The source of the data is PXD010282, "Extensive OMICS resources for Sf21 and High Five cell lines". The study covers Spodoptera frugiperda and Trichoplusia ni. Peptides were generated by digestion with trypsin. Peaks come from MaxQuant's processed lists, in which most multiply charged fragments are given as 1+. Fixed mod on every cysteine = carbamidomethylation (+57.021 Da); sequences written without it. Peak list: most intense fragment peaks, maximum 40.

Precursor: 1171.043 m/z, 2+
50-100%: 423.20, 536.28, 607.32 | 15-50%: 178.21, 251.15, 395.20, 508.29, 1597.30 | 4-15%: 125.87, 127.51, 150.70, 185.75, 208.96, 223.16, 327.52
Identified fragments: 423.20 = b4, 536.28 = b5, 607.32 = b6, 395.20 = a4, 223.16 = internal LH-CO, 251.15 = internal LH
Rank 1: GDLHIAPFTDDALFM[Oxidation]EQYNK
Confidence: tentative